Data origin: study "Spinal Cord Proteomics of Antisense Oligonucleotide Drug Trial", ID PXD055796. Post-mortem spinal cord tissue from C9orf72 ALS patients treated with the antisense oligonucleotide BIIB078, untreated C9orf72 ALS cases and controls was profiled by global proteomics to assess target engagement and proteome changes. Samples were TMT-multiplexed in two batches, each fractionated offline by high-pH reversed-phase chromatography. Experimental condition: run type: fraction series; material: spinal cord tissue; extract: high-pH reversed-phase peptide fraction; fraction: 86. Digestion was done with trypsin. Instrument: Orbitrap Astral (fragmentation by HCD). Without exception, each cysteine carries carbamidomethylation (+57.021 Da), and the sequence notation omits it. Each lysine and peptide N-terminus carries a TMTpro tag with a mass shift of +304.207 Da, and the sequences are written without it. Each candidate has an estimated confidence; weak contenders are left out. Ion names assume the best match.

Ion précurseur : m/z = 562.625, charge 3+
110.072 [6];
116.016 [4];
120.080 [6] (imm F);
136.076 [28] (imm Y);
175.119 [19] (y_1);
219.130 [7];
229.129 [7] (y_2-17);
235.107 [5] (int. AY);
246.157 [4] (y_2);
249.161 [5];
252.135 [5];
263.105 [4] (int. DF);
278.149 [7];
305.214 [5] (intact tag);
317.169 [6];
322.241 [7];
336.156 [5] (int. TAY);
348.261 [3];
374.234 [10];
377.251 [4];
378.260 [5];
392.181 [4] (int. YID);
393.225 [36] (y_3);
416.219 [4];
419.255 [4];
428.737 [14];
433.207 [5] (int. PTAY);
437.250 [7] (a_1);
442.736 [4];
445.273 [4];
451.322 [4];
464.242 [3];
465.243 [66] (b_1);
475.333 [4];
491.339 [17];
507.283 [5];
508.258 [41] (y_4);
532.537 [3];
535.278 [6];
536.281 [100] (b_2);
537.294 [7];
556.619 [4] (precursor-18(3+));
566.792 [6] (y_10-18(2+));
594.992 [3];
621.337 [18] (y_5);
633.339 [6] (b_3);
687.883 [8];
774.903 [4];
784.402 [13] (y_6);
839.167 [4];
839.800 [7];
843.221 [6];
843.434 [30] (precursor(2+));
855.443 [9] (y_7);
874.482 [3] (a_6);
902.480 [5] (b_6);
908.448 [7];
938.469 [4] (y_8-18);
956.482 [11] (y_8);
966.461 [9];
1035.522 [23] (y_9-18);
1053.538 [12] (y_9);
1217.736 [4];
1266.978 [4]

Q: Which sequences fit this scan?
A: CAPPTAYIDFAR - high

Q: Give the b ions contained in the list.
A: b1, b2, b3 and b6.

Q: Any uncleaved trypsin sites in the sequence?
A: No site was missed.